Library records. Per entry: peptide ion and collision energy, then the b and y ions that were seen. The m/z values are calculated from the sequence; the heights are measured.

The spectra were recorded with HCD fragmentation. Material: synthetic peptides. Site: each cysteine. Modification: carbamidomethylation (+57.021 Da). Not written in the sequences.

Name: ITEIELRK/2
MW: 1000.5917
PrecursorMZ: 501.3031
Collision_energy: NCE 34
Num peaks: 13
147.113 9 y1+
215.139 30 b2+
303.214 5 y2+
329.716 7 y5++
344.182 7 b3+
394.237 7 y6++
416.298 32 y3+
444.761 36 y7++
545.341 48 y4+
658.425 71 y5+
787.467 100 y6+
855.493 2 b7+
888.515 92 y7+

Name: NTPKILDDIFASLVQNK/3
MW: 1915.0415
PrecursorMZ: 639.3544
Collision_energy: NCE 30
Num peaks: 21
147.113 8 y1+
195.111 4 y3++
261.156 22 y2+
389.214 22 y3+
441.246 7 b4+
449.237 11 b8++
453.756 7 y8++
488.283 55 y4+
505.779 5 b9++
554.330 11 b5+
579.314 7 b10++
601.367 27 y5+
614.832 4 b11++
667.414 9 b6+
688.399 100 y6+
759.436 85 y7+
782.441 5 b7+
897.468 57 b8+
906.504 55 y8+
1010.552 77 b9+
1157.620 7 b10+

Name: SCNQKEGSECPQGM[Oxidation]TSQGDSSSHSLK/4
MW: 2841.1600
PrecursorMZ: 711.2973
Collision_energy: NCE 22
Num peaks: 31
248.070 11 b2+
459.220 2 y9++
490.171 4 b4+
510.706 7 b9++
554.918 46 y16+++
566.765 2 y11++
590.721 27 b10++
608.261 13 y17+++
617.289 2 y12++
618.266 1 b5+
651.276 1 y18+++
690.807 3 y13++
703.277 4 b12++
719.317 17 y14++
742.308 1 y21+++
745.384 2 y7+
747.309 2 b6+
783.347 5 y15++
785.006 4 y22+++
804.331 1 b7+
805.306 2 b14++
827.692 3 y23+++
831.873 100 y16++
865.706 26 y24+++
891.362 3 b8+
911.888 11 y17++
917.432 4 y9+
976.410 2 y18++
1020.405 8 b9+
1045.491 2 y10+
1180.436 11 b10+